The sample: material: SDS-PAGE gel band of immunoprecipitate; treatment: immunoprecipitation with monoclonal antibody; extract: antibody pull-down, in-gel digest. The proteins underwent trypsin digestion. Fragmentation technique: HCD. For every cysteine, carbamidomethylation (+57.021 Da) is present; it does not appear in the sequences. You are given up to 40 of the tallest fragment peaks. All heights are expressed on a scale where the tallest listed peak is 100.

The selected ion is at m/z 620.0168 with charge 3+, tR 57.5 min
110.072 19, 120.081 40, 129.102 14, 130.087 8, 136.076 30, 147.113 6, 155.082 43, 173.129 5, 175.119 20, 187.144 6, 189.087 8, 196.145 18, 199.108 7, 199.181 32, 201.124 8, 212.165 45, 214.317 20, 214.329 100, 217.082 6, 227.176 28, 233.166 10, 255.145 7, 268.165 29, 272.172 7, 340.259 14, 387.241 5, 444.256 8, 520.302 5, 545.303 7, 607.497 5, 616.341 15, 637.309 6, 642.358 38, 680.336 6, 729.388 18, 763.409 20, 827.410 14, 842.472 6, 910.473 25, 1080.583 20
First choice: ILLLFGETELSPTATPR
Reliability: high
Elemental formula: C85H140N20O26
Calculated monoisotopic mass: 1857.0248 Da
Explained intensity: 31%
Protein's organism: Homo sapiens
Observed mass: 1857.029 Da
Explained peaks:
120.08 → imm(F)
175.12 → y1
199.18 → a2
227.18 → b2
255.15 → y2-NH3
272.17 → y2
340.26 → b3
444.26 → y4
545.30 → y5
642.36 → y6
729.39 → y7
842.47 → y8